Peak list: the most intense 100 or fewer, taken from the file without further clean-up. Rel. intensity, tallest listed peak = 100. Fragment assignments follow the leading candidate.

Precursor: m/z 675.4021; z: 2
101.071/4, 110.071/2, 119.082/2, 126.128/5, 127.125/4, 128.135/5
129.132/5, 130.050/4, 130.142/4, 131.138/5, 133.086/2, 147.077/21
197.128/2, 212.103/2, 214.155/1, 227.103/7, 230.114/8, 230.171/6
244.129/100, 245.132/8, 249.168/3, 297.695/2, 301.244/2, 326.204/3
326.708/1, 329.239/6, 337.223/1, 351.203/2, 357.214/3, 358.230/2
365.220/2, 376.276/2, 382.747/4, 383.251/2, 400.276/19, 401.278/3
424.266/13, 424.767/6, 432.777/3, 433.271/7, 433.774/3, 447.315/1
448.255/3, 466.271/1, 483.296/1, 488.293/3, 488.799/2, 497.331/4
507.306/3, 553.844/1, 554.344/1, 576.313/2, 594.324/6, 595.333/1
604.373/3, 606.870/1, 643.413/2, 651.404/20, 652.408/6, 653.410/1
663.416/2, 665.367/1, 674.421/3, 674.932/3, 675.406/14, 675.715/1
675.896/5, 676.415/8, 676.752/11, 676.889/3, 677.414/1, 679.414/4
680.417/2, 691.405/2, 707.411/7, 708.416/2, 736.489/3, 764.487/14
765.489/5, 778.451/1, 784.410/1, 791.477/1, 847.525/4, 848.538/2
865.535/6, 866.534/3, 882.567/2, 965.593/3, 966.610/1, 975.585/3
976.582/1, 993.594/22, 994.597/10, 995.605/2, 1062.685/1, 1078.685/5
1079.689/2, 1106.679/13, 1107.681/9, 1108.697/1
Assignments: 101.071 -> Imm-Q | 126.128 -> reporter | 127.125 -> reporter | 128.135 -> reporter | 129.132 -> reporter | 130.142 -> reporter | 131.138 -> reporter | 147.077 -> y1 | 212.103 -> internal TQ-H2O | 227.103 -> y2-NH3 | 230.114 -> internal TQ | 230.171 -> tag ion | 244.129 -> y2 | 245.132 -> y2 M+1 | 301.244 -> a1 | 329.239 -> b1 | 357.214 -> y3 | 365.220 -> internal PPGL | 400.276 -> b2 | 401.278 -> b2 M+1 | 497.331 -> b3 | 594.324 -> internal PPGLTQ | 595.333 -> internal PPGLTQ M+1 | 651.404 -> b5 | 652.408 -> b5 M+1 | 653.410 -> b5 M+2 | 675.406 -> precursor++ | 736.489 -> a6 | 764.487 -> b6 | 765.489 -> b6 M+1 | 847.525 -> b7-H2O | 865.535 -> b7 | 866.534 -> b7 M+1 | 965.593 -> a8 | 975.585 -> b8-H2O | 976.582 -> b8-H2O M+1 | 993.594 -> b8 | 994.597 -> b8 M+1 | 995.605 -> b8 M+2 | 1078.685 -> a9 | 1079.689 -> a9 M+1 | 1106.679 -> b9 | 1107.681 -> b9 M+1
Shortlist:
1. [TMT6plex]-VAPPGLTQIPQ (99%)
Molecular formula: C59[13C]4H105N14[15N]O17
Calculated monoisotopic mass: 1348.7917 Da
Cleavages seen: 9 of 10
Species: Mus musculus
Measured neutral mass: 1348.790 Da

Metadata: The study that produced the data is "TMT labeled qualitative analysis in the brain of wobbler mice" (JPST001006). The analysed material came from Mus musculus. Recorded for this sample: material: brain; tmt mix: wobbler and wild type; fraction: 12. Protease: trypsin. Spectra were acquired on Q Exactive.